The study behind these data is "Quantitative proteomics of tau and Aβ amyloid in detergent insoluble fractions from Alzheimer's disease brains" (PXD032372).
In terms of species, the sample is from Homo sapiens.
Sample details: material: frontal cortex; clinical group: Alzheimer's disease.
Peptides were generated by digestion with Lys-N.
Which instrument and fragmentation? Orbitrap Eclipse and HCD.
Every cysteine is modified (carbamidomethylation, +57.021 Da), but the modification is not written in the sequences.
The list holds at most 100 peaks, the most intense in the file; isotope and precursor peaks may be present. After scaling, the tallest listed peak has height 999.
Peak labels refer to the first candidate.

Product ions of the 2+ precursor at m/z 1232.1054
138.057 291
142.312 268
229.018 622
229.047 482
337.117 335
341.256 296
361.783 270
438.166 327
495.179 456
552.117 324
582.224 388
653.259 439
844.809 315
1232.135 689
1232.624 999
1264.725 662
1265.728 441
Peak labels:
| m/z | ion |
|---|---|
| 337.117 | y3 |
| 438.166 | y4 |
| 495.179 | y5 |
| 582.224 | y6 |
| 653.259 | y7 |
| 341.256 | b3 |
| 1264.725 | b12 |
| 1265.728 | b12 iso1 |
What it could be:
1) KVIPAADLSQQISTAGTEASGTGNM[Oxidation] - 0.90
Modifications: oxidation on M25
Error: +0.1 ppm
Matched intensity: 44%
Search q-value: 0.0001
Taxon: Homo sapiens